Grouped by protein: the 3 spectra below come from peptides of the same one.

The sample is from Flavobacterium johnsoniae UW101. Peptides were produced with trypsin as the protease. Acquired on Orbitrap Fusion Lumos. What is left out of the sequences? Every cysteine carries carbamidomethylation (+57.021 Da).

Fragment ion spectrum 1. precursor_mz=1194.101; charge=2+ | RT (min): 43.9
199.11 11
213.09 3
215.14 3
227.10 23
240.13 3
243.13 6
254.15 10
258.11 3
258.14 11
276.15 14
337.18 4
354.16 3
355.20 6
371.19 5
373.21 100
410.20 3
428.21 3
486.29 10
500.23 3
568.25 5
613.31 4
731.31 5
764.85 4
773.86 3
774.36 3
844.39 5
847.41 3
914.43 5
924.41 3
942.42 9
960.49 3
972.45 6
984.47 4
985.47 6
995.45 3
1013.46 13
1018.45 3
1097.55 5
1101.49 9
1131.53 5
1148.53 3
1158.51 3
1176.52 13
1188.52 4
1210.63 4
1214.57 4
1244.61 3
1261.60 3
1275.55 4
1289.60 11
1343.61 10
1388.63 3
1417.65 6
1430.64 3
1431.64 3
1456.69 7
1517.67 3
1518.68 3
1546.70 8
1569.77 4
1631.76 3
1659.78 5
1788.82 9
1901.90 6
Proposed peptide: GTLSSPDFHAYLQELELIPEK, probability 99%
Peak assignments: 199.11 (internal PE-CO) | 213.09 (internal PD) | 215.14 (internal TL) | 227.10 (internal PE) | 243.13 (internal EL) | 254.15 (b3-H2O) | 258.11 (internal QE) | 258.14 (y2-H2O) | 276.15 (y2) | 355.20 (y3-H2O) | 371.19 (internal LQE) | 373.21 (y3) | 428.21 (b5-H2O) | 486.29 (y4) | 500.23 (internal QELE) | 568.25 (internal PDFHA) | 731.31 (internal PDFHAY) | 764.85 (b14-H2O++) | 773.86 (b14++) | 774.36 (b14++ isotope) | 914.43 (a9) | 924.41 (b9-H2O) | 942.42 (b9) | 985.47 (a10) | 995.45 (b10-H2O) | 1013.46 (b10) | 1148.53 (a11) | 1158.51 (b11-H2O) | 1176.52 (b11) | 1261.60 (a12) | 1289.60 (b12) | 1417.65 (b13) | 1546.70 (b14) | 1659.78 (b15) | 1788.82 (b16) | 1901.90 (b17)

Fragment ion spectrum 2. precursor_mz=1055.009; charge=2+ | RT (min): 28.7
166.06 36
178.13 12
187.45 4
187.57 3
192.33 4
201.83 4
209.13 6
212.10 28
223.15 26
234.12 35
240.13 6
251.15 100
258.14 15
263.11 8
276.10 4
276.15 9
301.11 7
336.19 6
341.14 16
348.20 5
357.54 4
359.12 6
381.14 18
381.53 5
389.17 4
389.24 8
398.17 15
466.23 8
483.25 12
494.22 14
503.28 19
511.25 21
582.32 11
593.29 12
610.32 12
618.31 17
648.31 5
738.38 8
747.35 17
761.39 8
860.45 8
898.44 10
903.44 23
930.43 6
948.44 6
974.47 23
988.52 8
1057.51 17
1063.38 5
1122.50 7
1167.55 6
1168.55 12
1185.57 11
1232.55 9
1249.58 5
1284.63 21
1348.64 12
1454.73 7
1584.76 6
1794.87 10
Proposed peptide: LHPNEGIVQM(ox)AGVEDNLEK, probability 99%
Peak assignments: 212.10 (internal PN) | 223.15 (a2) | 251.15 (b2) | 258.14 (y2-H2O) | 276.10 (internal QM(ox)) | 276.15 (y2) | 301.11 (internal NEG) | 341.14 (internal PNE) | 348.20 (b3) | 359.12 (internal EDN) | 389.24 (y3) | 398.17 (internal PNEG) | 503.28 (y4) | 511.25 (internal PNEGI) | 610.32 (internal PNEGIV) | 618.31 (y5) | 648.31 (b6) | 747.35 (y6) | 761.39 (b7) | 860.45 (b8) | 903.44 (y8) | 974.47 (y9) | 988.52 (b9) | 1057.51 (y10-CH4SO) | 1185.57 (y11-CH4SO) | 1232.55 (y11-NH3) | 1249.58 (y11) | 1284.63 (y12-CH4SO) | 1348.64 (y12) | 1794.87 (y17-CH4SO)

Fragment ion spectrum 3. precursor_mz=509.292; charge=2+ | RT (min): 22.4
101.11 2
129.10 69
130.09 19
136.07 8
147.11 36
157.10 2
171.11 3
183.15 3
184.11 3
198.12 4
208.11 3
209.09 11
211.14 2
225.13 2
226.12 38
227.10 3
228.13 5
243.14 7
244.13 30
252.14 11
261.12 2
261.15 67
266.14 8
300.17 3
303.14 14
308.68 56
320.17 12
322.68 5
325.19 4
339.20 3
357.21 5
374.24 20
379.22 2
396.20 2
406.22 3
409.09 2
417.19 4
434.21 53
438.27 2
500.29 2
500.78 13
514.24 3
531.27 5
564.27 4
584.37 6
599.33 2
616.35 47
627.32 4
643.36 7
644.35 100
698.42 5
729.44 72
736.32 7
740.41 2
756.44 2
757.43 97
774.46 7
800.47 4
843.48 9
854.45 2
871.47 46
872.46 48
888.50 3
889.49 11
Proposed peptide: YRNPIINK, probability 99%
Peak assignments: 101.11 (imm. K) | 129.10 (y1-H2O) | 130.09 (y1-NH3) | 136.07 (imm. Y) | 147.11 (y1) | 183.15 (internal PI-CO) | 211.14 (internal PI) | 228.13 (internal IN) | 243.14 (y2-H2O) | 244.13 (y2-NH3) | 261.15 (y2) | 266.14 (b4++) | 303.14 (b2-NH3) | 320.17 (b2) | 322.68 (b5++) | 325.19 (internal NPI) | 357.21 (y3-NH3) | 374.24 (y3) | 379.22 (b6++) | 406.22 (a3) | 417.19 (b3-NH3) | 434.21 (b3) | 438.27 (internal NPII) | 500.29 (prec-H2O++) | 500.78 (prec-NH3++) | 514.24 (b4-NH3) | 531.27 (b4) | 584.37 (y5) | 616.35 (a5) | 627.32 (b5-NH3) | 644.35 (b5) | 698.42 (y6) | 729.44 (a6) | 740.41 (b6-NH3) | 757.43 (b6) | 843.48 (a7) | 854.45 (b7-NH3) | 871.47 (b7)

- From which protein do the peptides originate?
  Glutamine--fructose-6-phosphate aminotransferase [isomerizing] (glmS, A5FLQ7).

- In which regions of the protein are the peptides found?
  LHPNEGIVQMAGVEDNLEK (278-296), YRNPIINK (340-347), GTLSSPDFHAYLQELELIPEK (431-451).

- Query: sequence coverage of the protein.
  48 of 616 residues covered (8%).